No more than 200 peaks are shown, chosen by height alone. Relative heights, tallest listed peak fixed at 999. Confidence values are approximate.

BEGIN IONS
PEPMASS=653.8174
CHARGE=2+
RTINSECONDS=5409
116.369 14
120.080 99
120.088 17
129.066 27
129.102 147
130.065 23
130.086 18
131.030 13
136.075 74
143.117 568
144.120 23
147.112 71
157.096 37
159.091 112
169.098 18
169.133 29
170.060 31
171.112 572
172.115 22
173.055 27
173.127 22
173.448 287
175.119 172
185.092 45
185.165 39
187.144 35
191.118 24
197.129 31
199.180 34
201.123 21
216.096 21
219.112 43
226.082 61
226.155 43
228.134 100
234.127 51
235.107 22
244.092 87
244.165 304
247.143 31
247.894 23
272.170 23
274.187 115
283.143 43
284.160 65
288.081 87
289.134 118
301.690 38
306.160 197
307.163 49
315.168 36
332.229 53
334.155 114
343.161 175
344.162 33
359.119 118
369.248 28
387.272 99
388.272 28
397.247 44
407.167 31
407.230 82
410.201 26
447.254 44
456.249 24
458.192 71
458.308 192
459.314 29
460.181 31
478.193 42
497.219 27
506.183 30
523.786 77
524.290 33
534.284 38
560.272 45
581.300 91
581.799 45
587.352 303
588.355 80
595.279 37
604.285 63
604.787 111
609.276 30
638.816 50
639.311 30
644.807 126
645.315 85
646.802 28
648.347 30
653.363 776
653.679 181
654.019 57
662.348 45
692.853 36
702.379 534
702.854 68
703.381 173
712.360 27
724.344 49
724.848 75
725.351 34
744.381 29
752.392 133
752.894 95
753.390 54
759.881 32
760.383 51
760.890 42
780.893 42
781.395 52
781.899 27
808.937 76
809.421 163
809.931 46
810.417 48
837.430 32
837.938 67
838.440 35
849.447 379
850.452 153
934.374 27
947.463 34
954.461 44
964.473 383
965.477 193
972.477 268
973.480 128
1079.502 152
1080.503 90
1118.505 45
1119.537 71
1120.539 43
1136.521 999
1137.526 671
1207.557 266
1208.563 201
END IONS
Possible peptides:
  VAGDDFDEALVR (confidence 0.99)
Formula: C56H87N15O21 | Monoisotopic mass: 1305.6201 Da | Precursor error: +0.1 ppm | Share of listed intensity explained: 54% | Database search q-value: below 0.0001 | Protein: Cell shape determining protein, MreB/Mrl family (CLOSTASPAR_06724, C0DBR7) | Location: 213-224 | Species: [Clostridium] asparagiforme
Fragment matches: 1136.521 [y10], 1137.526 [y10 13C], 171.112 [b2], 143.117 [a2], 702.379 [y6], 964.473 [y8], 849.447 [y7], 587.352 [y5], 1207.557 [y11], 1208.563 [y11 13C], 965.477 [y8 13C], 458.308 [y4], 343.161 [b4], 703.381 [y6 13C], 175.119 [y1], 850.452 [y7 13C], 1079.502 [y9], 644.807 [precursor-H2O++], 359.119 [internal-AGDD], 274.187 [y2], 228.134 [b3], 387.272 [y3], 120.080 [immonium F], 1080.503 [y9 13C], 244.092 [internal-AGD], 288.081 [internal-GDD], 645.315 [precursor-H2O++ 13C], 588.355 [y5 13C], 458.192 [b5], 604.285 [y11++], 1118.505 [y10-H2O], 595.279 [y11-H2O++], 315.168 [a4], 344.162 [b4 13C], 459.314 [y4 13C], 388.272 [y3 13C], 129.066 [internal-AG], 173.055 [internal-GD], 144.120 [a2 13C], 172.115 [b2 13C]

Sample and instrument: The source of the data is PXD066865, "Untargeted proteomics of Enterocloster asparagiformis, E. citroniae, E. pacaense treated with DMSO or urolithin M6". Experimental condition: material: cell lysate; treatment: vehicle (DMSO); time: 4 h. Digestion protease: trypsin. Analysis was carried out on Orbitrap Fusion.